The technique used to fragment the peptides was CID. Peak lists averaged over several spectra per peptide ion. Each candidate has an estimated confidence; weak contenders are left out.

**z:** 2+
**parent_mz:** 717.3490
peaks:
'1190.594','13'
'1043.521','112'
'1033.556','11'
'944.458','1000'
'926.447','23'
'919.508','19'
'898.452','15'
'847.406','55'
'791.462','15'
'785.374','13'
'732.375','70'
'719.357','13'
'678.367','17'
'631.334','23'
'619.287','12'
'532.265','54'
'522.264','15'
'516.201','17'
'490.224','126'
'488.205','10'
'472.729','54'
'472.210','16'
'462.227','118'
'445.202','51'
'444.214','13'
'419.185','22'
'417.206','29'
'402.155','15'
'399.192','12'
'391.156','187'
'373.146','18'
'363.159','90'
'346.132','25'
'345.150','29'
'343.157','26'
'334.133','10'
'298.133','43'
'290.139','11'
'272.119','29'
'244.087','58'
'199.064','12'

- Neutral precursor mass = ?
  1432.683 Da, calculated as (m/z − 1.00728) × 2.

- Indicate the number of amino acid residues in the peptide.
  13 residues in total.

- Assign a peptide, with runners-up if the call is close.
  GDAFVPDTVIEDR
P(correct): 99%

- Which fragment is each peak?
  290.14 = y2, 419.19 = y3, 532.27 = y4, 631.33 = y5, 732.38 = y6, 847.41 = y7, 944.46 = y8, 472.73 = y8(2+), 1043.52 = y9, 522.26 = y9(2+), 1190.59 = y10, 244.09 = b3, 391.16 = b4, 490.22 = b5, 402.16 = y3-NH3, 926.45 = y8-H2O, 373.15 = b4-H2O, 472.21 = b5-H2O, 363.16 = a4, 462.23 = a5, 334.13 = internal DAF

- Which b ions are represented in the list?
  b3, b4 and b5.

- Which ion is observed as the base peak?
  The peak at m/z 944.458 is assigned to y8, which represents the last 8 residues (PDTVIEDR), charge 1+.

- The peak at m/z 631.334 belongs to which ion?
  Assignment for m/z 631.334: y5, i.e. the last 5 residues (VIEDR), charge 1+.

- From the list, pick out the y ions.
  y2, y3, y4, y5, y6, y7, y8, y9 and y10.